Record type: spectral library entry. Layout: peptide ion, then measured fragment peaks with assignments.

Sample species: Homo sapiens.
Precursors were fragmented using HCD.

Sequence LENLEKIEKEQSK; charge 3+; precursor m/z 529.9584
120.081	663	?
129.102	999	y1-H2O
130.065	114	?
130.086	264	y1-NH3
133.061	309	?
136.076	431	?
147.113	322	y1
157.097	117	?
157.133	112	?
159.076	174	?
159.092	475	?
173.128	117	?
175.119	522	?
176.107	161	?
197.129	146	?
199.180	148	?
200.139	487	?
201.123	175	?
215.139	661	a2
216.098	129	?
221.128	192	?
228.134	255	?
231.113	174	?
233.165	145	?
234.145	188	y2
240.134	223	?
243.133	477	b2
244.093	148	?
244.165	127	?
249.123	129	?
251.150	118	?
258.145	155	?
258.160	159	?
271.176	114	?
276.064	157	?
286.155	160	?
288.134	146	?
288.202	118	?
339.166	131	b3-H2O
357.177	292	b3
372.224	197	?
387.203	153	?
403.164	140	?
416.298	131	?
457.251	150	?
469.784	188	?
585.273	358	?
619.339	171	y5
646.314	198	?
673.368	521	y11(2+)
698.357	490	?
728.884	324	y12-H2O(2+)
737.890	451	y12(2+)
748.386	325	y6
757.345	123	?
797.426	458	?
800.499	251	?
830.470	121	?
861.465	434	y7
896.492	212	?
937.554	139	?
938.561	212	?
989.566	227	y8
1118.598	146	y9
Probability: 0.99

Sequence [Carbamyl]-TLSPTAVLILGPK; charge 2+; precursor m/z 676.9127
101.071	39	?
102.055	36	?
110.072	32	?
120.081	192	?
127.051	34	?
129.103	53	y1-H2O
136.076	122	?
145.061	102	b1
147.113	53	y1
157.097	30	int SP-CO
171.113	62	int AV
173.128	38	int LS-CO
175.119	59	?
185.092	47	int SP
187.144	96	?
197.129	38	?
199.108	80	int PT
201.124	92	int LS
203.103	87	?
212.139	46	?
215.139	100	?
231.098	111	?
240.134	824	b2-H2O
243.134	36	?
244.166	46	y2
258.145	221	b2
270.145	42	int PTA
299.171	30	?
301.187	126	y3
302.171	49	?
302.718	29	?
317.183	67	a3
327.166	48	b3-H2O
345.177	122	b3
369.214	63	int PTAV
414.271	115	y4
427.183	65	?
447.295	30	y9-H2O(2+)
474.267	29	?
482.297	76	int PTAVL
504.826	370	y10(2+)
527.356	104	y5
539.337	79	y11-H2O(2+)
548.343	57	y11(2+)
564.315	54	?
578.330	52	?
587.352	28	?
595.381	74	int PTAVLI
640.439	152	y6
649.405	64	?
666.359	89	?
708.465	40	?
739.506	130	y7
779.442	53	?
810.545	209	y8
863.361	71	?
911.595	219	y9
921.576	38	?
976.440	38	?
990.638	42	y10-H2O
1008.646	999	y10
1095.678	279	y11
1123.509	86	?
1208.760	42	y12
Probability: 0.99

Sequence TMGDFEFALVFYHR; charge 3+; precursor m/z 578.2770
113.071	49	?
120.081	245	immonium F
129.102	16	?
136.076	52	immonium Y
144.081	67	?
157.097	999	?
173.092	25	?
175.119	140	y1
185.164	18	?
187.144	17	?
192.139	30	?
205.101	654	a2
207.095	27	?
219.113	15	int FA
233.096	174	b2
249.124	31	int FE-CO
277.118	111	int FE
290.117	16	b3
312.178	126	y2
320.125	66	int GDF
355.070	58	?
357.068	18	?
391.161	25	?
392.148	23	int DFE
403.163	16	?
421.173	19	?
423.172	15	?
424.187	49	int FEF
431.157	25	?
443.232	16	?
449.167	61	int GDFE
475.242	257	y3
495.226	19	int FEFA
502.196	30	?
520.206	21	?
526.786	26	y8(2+)
551.215	16	?
568.241	19	?
596.232	46	?
608.311	17	?
622.311	630	y4
649.264	23	?
663.249	18	b6-H2O
664.845	35	y10(2+)
667.272	77	?
721.379	451	y5
722.859	16	?
741.870	15	y12-H2O(2+)
742.366	18	y12-H2O(2+) iso1
750.869	234	y12(2+)
762.350	24	?
780.358	74	?
816.394	21	y13(2+)
834.463	288	y6
850.367	22	?
879.425	40	?
881.341	33	?
899.369	22	b8
905.501	243	y7
994.441	18	b9-H2O
1026.499	16	?
1052.567	153	y8
1181.606	39	y9
1182.624	18	?
Probability: 0.99

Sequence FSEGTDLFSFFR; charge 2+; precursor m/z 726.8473
102.026	18	?
102.056	134	immonium E
120.082	999	immonium F
131.082	29	int GT-CO
136.076	109	?
143.119	18	?
147.113	23	?
159.077	80	int GT
159.093	37	?
162.092	86	?
175.120	135	y1
176.490	19	?
189.088	38	int SE-CO
189.103	18	?
199.072	64	int SE-H2O
201.125	34	int DL-CO
207.114	337	a2
207.342	18	?
217.083	126	int SE
217.098	243	b2-H2O
229.120	26	int DL
235.109	224	b2
270.110	33	?
274.105	71	int SEG
302.712	33	?
302.731	59	?
304.089	17	?
305.163	31	y2-NH3
322.189	60	y2
346.142	89	b3-H2O
357.140	22	?
385.138	62	?
418.243	28	?
469.259	58	y3
489.282	34	?
498.223	23	?
541.313	21	?
556.292	257	y4
605.311	90	?
637.242	18	?
655.352	18	?
688.822	22	?
689.397	24	?
694.361	21	?
703.360	431	y5
760.435	29	?
816.448	266	y6
818.414	24	?
831.468	22	?
882.422	26	?
906.545	21	?
931.473	310	y7
947.467	22	?
983.580	19	?
1011.462	62	?
1032.519	105	y8
1071.538	33	y9-H2O
1089.541	488	y9
1110.524	24	?
1200.574	98	y10-H2O
1218.586	274	y10
1269.592	18	?
1287.614	27	y11-H2O
1305.617	215	y11
Probability: 0.99

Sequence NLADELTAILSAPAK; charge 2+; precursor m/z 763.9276
102.458	25	?
104.054	24	?
104.516	24	?
107.351	23	?
110.072	25	?
120.082	109	?
130.087	26	y1-NH3
136.076	100	?
137.234	21	?
141.103	36	?
143.119	21	?
147.114	95	y1
155.119	115	?
157.134	26	?
159.092	44	?
173.130	30	?
183.114	139	?
187.073	30	int AD
197.979	22	?
200.140	999	a2
211.109	35	b2-NH3
213.160	27	?
216.332	23	?
228.135	702	b2
240.135	31	int APA
281.162	25	b3-H2O
282.146	103	b3-NH3
299.173	221	b3
302.732	107	?
315.205	384	y3
316.116	42	int ADE
358.770	24	?
366.499	22	?
386.243	185	y4
399.262	28	int LTAI
411.190	26	?
414.200	84	b4
426.234	48	?
468.283	33	?
473.274	209	y5
498.222	35	?
512.238	27	?
526.225	26	?
530.248	35	?
539.315	30	?
543.242	93	b5
557.456	23	?
576.006	23	?
586.359	255	y6
652.302	27	?
688.107	52	?
699.443	154	y7
714.370	50	?
736.308	103	?
770.478	218	y8
849.388	44	?
871.529	349	y9
914.485	29	?
984.614	209	y10
1113.652	148	y11
1205.101	30	?
1228.688	412	y12
1299.718	477	y13
Probability: 0.99